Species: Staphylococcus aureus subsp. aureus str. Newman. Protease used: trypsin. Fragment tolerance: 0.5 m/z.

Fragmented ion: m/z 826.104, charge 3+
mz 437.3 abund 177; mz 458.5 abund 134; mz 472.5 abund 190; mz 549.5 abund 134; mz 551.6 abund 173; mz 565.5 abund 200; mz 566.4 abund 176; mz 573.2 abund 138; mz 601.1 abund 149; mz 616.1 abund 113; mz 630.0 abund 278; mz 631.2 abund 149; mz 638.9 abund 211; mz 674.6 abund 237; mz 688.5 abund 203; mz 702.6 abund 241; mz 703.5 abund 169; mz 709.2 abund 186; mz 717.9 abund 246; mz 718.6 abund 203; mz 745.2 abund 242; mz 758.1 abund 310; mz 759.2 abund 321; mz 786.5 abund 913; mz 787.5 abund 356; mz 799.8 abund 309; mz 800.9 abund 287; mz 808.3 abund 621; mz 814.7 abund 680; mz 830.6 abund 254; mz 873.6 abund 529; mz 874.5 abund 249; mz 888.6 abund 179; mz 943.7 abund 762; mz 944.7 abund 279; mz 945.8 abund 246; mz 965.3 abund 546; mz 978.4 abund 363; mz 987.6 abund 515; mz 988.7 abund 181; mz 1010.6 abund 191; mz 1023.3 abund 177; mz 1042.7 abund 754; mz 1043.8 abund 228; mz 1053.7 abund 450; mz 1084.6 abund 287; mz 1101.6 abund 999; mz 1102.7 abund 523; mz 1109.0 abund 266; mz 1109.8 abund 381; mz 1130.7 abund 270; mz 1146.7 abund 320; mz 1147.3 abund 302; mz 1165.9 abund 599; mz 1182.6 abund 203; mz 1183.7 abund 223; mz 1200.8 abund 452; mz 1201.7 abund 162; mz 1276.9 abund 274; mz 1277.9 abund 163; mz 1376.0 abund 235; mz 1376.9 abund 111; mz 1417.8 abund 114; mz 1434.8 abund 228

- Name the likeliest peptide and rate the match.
  ARLFVDQIVSFVNNSPYEHLK 0.99

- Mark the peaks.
    786.5 y6
  873.6 y7
  437.3 y7++
  987.6 y8
  1101.6 y9
  1200.8 y10
  601.1 y10++
  674.6 y11++
  1434.8 y12
  717.9 y12++
  702.6 b6
  830.6 b7
  943.7 b8
  472.5 b8++
  1042.7 b9
  565.5 b10++
  1276.9 b11
  638.9 b11++
  688.5 b12++
  1109.0 b19++
  1165.9 b20++
  1084.6 y9-NH3
  1183.7 y10-NH3
  630.0 b11-H2O++
  787.5 y6 isotope
  874.5 y7 isotope
  944.7 b8 isotope
  988.7 y8 isotope
  1043.8 b9 isotope
  1102.7 y9 isotope
  1201.7 y10 isotope
  1277.9 b11 isotope

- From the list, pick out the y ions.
  y6, y7, y8, y9, y10, y11 and y12.

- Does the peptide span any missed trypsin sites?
  Missed sites: 1, after R2.